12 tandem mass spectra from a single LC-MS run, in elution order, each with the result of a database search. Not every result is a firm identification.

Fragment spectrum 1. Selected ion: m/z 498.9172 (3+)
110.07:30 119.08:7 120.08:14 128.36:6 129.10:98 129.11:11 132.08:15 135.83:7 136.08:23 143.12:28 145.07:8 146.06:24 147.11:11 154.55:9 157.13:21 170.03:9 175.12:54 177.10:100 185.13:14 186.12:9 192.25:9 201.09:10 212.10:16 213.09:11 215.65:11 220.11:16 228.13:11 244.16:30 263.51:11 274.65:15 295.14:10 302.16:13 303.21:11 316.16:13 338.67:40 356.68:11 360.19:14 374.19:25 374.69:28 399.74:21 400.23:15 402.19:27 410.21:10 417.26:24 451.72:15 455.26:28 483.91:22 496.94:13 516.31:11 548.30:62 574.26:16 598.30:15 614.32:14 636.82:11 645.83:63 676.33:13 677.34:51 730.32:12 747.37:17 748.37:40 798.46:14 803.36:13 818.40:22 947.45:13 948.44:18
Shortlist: no reliable match

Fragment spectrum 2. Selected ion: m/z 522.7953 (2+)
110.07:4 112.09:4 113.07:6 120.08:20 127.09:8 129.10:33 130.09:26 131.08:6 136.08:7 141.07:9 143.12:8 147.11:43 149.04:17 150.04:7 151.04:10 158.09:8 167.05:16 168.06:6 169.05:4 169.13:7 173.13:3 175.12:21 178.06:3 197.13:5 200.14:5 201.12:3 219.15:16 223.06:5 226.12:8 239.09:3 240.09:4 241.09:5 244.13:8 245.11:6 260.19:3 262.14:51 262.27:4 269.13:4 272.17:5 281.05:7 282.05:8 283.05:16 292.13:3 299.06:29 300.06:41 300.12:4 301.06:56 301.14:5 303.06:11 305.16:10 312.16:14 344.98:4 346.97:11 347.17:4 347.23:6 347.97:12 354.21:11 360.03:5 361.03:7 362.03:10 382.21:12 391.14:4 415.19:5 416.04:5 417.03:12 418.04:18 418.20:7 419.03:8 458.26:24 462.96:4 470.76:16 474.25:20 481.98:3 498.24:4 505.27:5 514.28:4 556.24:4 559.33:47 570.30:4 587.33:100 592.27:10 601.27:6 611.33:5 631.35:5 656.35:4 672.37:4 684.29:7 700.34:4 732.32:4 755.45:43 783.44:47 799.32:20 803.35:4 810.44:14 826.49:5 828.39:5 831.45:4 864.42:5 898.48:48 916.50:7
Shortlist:
1. (cam)-RPYIPVDK - 0.60
2. none of these - 0.40
Peak labels:
112.09 Imm-R-NH3
129.10 y1-H2O
130.09 y1-NH3
136.08 Imm-Y
147.11 y1
244.13 y2-H2O
245.11 y2-NH3
262.14 y2
312.16 internal PVD
458.26 y4
474.25 b3
514.28 prec-NH3^2+
570.30 b4-NH3
587.33 b4
755.45 a6
783.44 b6
898.48 b7

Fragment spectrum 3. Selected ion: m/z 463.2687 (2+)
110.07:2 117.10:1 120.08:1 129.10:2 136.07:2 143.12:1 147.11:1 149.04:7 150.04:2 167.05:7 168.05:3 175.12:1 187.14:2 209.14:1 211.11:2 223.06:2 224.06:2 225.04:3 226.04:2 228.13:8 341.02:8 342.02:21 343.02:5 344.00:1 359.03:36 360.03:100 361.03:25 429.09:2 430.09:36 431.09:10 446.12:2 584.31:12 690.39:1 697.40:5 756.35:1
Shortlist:
1. VQIPTNPR as its M+1 isotope - 0.40
2. none of these - 0.60
Peak labels:
175.12 y1
211.11 b2-NH3
228.13 b2
584.31 y5
697.40 y6

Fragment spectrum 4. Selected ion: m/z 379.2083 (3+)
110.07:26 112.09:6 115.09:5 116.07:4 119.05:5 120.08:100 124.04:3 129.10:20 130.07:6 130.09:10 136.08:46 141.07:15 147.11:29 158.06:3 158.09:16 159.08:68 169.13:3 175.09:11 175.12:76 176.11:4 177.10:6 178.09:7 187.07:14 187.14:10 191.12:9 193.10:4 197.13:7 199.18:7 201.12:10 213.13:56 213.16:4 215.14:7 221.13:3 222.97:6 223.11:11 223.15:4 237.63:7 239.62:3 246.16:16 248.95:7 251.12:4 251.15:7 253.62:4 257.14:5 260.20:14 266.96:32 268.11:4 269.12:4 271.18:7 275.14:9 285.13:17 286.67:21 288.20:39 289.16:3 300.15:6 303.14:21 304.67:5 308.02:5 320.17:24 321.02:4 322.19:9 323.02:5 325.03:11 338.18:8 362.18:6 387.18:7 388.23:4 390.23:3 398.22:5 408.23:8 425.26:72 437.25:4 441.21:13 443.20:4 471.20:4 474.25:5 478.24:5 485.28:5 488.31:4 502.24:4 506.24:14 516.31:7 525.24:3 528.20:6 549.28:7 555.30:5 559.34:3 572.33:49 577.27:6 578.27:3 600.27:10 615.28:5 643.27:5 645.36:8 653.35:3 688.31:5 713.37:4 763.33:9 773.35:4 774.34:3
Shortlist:
1. YRE(cam)AADLIK - 0.90
Order not fixed by the main ion series: Y1-R2
Peak labels:
112.09 Imm-R-NH3
129.10 y1-H2O
130.09 y1-NH3
136.08 Imm-Y
147.11 y1
187.14 y3^2+
253.62 b3^2+
260.20 y2
303.14 b2-NH3
320.17 b2
478.24 a3
488.31 y4
506.24 b3
549.28 a4
559.34 y5
577.27 b4
763.33 b6

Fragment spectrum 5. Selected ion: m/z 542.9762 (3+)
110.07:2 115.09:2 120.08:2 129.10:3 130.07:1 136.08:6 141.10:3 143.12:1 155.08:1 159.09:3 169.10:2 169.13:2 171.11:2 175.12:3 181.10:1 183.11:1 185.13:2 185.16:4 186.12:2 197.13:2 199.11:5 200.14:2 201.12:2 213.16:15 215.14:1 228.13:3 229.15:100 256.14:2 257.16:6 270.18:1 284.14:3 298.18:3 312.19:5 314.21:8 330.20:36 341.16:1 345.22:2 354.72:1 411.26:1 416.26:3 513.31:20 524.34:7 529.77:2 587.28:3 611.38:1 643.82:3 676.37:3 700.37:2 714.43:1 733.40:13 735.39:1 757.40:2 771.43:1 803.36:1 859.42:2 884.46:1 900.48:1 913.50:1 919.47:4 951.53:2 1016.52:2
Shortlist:
1. (cam)-KKPVTPWGYPALGR - 0.65
2. none of these - 0.35
Peak labels:
136.08 Imm-Y
159.09 Imm-W
175.12 y1
186.12 b1
257.16 y5^2+
298.18 internal PVT
341.16 internal PWG
345.22 y3
354.72 b6^2+
416.26 y4
513.31 y5
611.38 b5
676.37 y6
733.40 y7
919.47 y8
951.53 b8
1016.52 y9

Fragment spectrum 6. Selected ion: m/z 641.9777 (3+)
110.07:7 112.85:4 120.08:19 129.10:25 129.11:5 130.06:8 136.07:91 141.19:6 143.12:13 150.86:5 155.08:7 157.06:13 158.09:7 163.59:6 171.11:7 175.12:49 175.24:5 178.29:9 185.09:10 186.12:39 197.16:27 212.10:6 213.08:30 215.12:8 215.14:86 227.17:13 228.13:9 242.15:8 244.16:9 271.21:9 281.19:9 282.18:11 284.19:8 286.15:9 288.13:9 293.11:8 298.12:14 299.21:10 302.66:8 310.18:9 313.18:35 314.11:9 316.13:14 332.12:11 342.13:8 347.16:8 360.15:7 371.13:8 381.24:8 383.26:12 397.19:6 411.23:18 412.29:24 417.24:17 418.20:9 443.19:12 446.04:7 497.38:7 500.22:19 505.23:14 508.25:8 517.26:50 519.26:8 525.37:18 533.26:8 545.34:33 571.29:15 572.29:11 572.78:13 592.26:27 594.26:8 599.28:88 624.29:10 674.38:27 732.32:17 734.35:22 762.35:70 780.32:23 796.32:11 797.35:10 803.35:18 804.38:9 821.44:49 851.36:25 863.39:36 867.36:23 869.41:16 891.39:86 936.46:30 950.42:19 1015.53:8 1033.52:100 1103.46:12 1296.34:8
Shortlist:
1. (cam)-NRDGVYEPDFEKLER - 0.45
2. NRD(cam)GVYEPDFEKLER - 0.10
3. none of these - 0.45
The site of the modification is ambiguous.
Peak labels for the leading candidate:
120.08 Imm-F
136.07 Imm-Y
158.09 y1-NH3
175.12 y1
185.09 internal PD-CO
213.08 internal PD
286.15 y2-H2O
293.11 internal YE
342.13 internal EPD
360.15 internal PDF
411.23 y6^2+
417.24 y3
500.22 b4
508.25 y8-H2O^2+
517.26 y8^2+
545.34 y4
572.78 y9-H2O^2+
599.28 b5
674.38 y5
734.35 a6
762.35 b6
821.44 y6
863.39 a7
891.39 b7
936.46 y7
1033.52 y8
1103.46 b9

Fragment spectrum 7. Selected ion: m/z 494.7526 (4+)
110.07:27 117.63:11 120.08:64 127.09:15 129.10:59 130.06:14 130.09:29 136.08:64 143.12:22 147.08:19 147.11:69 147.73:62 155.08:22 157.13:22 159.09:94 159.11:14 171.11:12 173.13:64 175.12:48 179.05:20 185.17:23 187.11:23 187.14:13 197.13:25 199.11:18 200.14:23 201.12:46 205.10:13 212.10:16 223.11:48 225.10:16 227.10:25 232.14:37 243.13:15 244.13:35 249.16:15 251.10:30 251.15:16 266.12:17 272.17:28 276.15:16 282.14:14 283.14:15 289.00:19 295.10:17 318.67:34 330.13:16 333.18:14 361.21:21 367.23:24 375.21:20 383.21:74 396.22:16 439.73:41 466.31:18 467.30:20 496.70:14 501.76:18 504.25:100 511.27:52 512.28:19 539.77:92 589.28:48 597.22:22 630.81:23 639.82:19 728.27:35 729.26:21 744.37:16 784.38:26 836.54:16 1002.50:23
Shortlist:
1. LRGDHGIEEALSWQAHR as its M+1 isotope - 0.99
Order not fixed by the main ion series: L1-G6, S12-W13, A15-H16
Peak labels:
110.07 Imm-H
127.09 b2-NH3^2+
159.09 Imm-W
175.12 y1
318.67 b6^2+
330.13 internal EEA
375.21 b7^2+
383.21 y3
439.73 b8^2+
504.25 b9^2+
511.27 y4
539.77 b10^2+
630.81 b12-H2O^2+
784.38 y6

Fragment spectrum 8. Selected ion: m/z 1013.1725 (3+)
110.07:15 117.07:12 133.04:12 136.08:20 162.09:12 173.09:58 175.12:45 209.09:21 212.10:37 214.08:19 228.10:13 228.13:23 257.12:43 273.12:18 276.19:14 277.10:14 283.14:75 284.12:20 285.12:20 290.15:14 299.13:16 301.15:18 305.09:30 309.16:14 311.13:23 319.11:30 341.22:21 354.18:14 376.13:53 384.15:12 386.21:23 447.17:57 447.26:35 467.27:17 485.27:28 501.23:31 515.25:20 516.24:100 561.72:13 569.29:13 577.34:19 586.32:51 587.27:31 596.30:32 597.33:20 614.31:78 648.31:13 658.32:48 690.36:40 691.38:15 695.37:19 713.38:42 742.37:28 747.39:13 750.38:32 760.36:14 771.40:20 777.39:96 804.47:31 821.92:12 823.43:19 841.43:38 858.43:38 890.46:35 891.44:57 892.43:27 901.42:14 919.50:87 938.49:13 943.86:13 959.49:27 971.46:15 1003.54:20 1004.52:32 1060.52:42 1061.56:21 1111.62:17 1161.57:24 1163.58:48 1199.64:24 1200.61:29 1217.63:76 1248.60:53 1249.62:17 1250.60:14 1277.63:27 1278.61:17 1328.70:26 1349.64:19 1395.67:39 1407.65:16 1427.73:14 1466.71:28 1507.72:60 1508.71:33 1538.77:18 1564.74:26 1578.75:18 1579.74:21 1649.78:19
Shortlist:
1. ALLAAHNIDPSNPNAAAFSTTTSIAAPEDR as its M+1 isotope - 0.98
Order not fixed by the main ion series: A1-H6, P10-N12, P13-A15, P27-E28
Peak labels:
110.07 Imm-H
175.12 y1
257.12 internal NAA
273.12 y2-NH3
283.14 internal PNA
290.15 y2
299.13 internal PSN
354.18 internal PNAA
386.21 y7^2+
516.24 y4
577.34 b6
587.27 y5
658.32 y6
691.38 b7
750.38 b15^2+
771.40 y7
777.39 b16-NH3^2+
804.47 b8
858.43 y8
919.50 b9
938.49 b19^2+
959.49 y9
1060.52 y10
1161.57 y11
1200.61 b12-NH3
1217.63 b12
1248.60 y12
1395.67 y13
1466.71 y14

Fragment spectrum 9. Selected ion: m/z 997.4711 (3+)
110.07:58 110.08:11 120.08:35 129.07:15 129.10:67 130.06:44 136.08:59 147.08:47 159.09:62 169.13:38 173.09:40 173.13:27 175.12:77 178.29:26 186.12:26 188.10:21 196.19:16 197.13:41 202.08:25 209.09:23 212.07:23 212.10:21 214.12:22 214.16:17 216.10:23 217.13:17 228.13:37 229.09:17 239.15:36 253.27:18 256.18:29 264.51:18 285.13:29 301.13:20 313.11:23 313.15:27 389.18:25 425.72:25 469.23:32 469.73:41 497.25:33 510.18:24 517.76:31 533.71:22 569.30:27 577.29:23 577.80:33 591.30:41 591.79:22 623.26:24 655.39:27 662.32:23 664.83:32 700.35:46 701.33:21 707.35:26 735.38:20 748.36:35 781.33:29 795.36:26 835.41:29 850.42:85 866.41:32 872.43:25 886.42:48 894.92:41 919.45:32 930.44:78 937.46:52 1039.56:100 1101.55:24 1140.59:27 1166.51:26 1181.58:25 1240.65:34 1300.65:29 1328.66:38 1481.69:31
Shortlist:
1. VRPSSAHDSPFFTTNSGAPVWNNNSSLT - 0.90
Order not fixed by the main ion series: V1-R2, P3-H7, T13-S16, P19-T28
Peak labels:
110.07 Imm-H
120.08 b2-NH3^2+
159.09 Imm-W
239.15 b2-NH3
256.18 b2
313.15 internal SGAP
425.72 b8^2+
469.23 b9^2+
497.25 internal PVWN
517.76 b10^2+
591.30 b11^2+
664.83 b12^2+
735.38 b7
850.42 b8
866.41 b16^2+
886.42 b17-NH3^2+
894.92 b17^2+
919.45 b9-H2O
930.44 b18^2+
937.46 b9
1181.58 b11
1300.65 a12
1328.66 b12

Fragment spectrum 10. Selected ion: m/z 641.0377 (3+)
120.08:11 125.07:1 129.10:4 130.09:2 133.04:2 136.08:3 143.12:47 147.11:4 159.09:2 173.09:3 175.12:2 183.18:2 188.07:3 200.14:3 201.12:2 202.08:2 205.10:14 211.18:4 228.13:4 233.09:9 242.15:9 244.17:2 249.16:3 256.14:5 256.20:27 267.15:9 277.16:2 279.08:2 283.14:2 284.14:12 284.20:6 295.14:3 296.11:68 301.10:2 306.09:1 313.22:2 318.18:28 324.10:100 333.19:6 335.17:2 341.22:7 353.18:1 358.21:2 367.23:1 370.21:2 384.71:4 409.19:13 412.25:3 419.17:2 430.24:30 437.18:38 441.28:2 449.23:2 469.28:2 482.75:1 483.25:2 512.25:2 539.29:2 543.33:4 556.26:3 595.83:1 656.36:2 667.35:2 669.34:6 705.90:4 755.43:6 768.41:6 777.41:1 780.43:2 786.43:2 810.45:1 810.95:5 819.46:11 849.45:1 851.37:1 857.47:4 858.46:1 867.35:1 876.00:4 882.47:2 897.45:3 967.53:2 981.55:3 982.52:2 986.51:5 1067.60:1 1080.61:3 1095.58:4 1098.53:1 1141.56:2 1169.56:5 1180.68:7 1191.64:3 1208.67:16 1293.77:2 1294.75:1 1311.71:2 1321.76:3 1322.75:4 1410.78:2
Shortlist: unknown

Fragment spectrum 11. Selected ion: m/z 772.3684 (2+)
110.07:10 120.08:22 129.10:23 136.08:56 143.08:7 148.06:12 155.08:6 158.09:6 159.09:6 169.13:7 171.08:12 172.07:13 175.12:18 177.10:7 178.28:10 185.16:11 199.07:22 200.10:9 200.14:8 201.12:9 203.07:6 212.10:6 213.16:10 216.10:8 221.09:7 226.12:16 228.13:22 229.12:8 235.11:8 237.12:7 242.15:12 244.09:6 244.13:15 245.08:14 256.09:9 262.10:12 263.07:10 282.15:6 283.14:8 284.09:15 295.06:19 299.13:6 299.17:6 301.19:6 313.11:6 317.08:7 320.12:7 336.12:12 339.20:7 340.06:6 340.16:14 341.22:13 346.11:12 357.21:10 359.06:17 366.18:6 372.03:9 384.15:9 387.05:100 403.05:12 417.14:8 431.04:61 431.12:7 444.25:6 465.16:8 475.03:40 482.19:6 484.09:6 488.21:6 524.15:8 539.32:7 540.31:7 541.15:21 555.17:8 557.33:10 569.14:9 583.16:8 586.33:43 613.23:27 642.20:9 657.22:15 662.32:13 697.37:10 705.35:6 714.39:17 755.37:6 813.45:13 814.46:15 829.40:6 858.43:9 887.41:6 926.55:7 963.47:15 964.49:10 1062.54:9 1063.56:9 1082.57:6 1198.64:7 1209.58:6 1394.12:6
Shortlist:
1. DKISISFGDVYGNE - 0.99
Order not fixed by the main ion series: D1-K2, S6-D9, Y11-G12
Peak labels:
120.08 Imm-F
136.08 Imm-Y
148.06 y1
226.12 b2-H2O
244.09 y2-H2O
244.13 b2
245.08 y2-NH3
262.10 y2
339.20 b3-H2O
357.21 b3
444.25 b4
465.16 y4-NH3
482.19 y4
539.32 b5-H2O
557.33 b5
963.47 b9
1062.54 b10

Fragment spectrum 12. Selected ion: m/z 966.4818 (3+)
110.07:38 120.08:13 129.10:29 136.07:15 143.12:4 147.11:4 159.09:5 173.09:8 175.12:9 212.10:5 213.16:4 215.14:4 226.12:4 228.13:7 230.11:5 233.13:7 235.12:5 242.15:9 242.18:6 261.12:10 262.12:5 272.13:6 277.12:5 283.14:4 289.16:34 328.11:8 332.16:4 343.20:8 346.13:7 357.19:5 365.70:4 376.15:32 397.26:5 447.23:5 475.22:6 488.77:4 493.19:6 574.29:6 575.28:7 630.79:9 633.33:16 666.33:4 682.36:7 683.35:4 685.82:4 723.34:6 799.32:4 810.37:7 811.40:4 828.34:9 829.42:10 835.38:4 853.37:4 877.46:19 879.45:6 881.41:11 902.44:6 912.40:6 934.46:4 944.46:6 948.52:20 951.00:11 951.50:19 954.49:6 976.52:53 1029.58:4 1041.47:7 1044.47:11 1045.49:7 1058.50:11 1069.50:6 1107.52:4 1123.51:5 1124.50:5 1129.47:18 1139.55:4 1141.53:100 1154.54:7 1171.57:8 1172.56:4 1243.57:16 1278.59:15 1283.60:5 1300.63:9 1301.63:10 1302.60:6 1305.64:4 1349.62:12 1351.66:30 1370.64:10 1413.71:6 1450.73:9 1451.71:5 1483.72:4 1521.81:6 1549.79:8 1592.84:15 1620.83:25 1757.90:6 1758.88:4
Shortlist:
1. KIPDDGTGGLDSVDLIELNDFGNNHIK as its M+1 isotope - 0.99
Order not fixed by the main ion series: K1-I2, P3-L10, S12-D14, G22-N24, H25-I26
Peak labels:
110.07 Imm-H
120.08 Imm-F
129.10 y1-H2O
147.11 y1
242.18 b2
397.26 y3
682.36 y6
685.82 b14^2+
829.42 y7
944.46 y8
954.49 b10
1041.47 y9-NH3
1058.50 y9
1069.50 b11
1171.57 y10
1283.60 y11-NH3
1300.63 y11
1301.63 y11 iso1
1370.64 b14
1413.71 y12
1483.72 b15

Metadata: The material is from Arabidopsis thaliana. Digestion of the proteins employed trypsin. MS/MS on Orbitrap Fusion Lumos, fragmentation by HCD.